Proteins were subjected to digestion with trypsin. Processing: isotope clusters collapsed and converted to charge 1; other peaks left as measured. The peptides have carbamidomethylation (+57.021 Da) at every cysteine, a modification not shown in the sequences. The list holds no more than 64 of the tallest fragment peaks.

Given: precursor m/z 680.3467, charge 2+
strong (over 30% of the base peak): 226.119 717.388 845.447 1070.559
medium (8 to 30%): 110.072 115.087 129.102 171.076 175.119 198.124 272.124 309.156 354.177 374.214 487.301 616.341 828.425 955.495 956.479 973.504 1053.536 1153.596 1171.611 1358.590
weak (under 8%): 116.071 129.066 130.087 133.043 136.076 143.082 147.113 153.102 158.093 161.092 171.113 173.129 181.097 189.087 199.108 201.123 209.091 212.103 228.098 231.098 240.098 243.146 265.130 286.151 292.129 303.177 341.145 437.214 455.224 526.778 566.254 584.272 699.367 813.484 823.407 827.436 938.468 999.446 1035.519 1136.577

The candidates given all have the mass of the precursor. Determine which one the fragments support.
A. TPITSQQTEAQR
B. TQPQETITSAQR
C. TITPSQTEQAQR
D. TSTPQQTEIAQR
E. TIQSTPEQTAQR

Answer: D
Totals of matched b and y ions: 4 for A, 5 for B, 3 for C, 11 for D and 3 for E.

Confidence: near certain, 99%
Peak annotations:
175.119	y1
303.177	y2
374.214	y3
487.301	y4
616.341	y5
717.388	y6
845.447	y7
973.504	y8
1070.559	y9
1171.611	y10
189.087	b2
158.093	y1-17
286.151	y2-17
827.436	y7-18
828.425	y7-17
955.495	y8-18
956.479	y8-17
1053.536	y9-17
526.778	y9-18^2
1153.596	y10-18
171.076	b2-18
272.124	b3-18
161.092	a2
171.113	TP-28 internal
181.097	TP-18 internal
198.124	PQ-28 internal
199.108	TP internal
226.119	PQ internal
231.098	TE internal
354.177	PQQ internal
455.224	TPQQ internal
584.272	PQQTE internal